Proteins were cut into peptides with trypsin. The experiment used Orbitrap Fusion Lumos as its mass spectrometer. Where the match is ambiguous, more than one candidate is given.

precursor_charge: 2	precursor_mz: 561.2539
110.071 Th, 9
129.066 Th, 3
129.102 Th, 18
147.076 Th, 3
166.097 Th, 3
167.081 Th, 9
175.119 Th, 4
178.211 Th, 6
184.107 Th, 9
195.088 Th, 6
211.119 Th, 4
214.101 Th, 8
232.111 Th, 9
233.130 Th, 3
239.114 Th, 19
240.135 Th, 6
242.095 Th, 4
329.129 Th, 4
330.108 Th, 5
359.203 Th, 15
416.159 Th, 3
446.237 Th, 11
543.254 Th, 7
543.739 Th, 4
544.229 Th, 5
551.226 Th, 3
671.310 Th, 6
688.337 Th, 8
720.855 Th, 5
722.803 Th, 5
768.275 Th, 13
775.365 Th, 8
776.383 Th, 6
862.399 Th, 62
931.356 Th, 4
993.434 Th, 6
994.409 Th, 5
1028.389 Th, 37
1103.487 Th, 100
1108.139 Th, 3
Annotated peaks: 175.12 y1, 359.20 y3, 446.24 y4, 688.34 y6, 775.37 y7, 862.40 y8, 993.43 y9, 543.25 y5-17, 671.31 y6-17, 242.10 b2-18, 329.13 b3-18, 330.11 b3-17, 416.16 b4-18, 232.11 a2
Sequences that fit:
  QMSSQNSPSR | 0.99
Mods: none
Molecular formula: C42H72N16O18S
Calculated mass: 1120.4931 Da
Mass error: +0.1 ppm
Bond coverage: 7 of 9
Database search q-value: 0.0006
Measured neutral mass: 1120.493 Da
Order not fixed by the main ion series: Q5-N6, P8-S9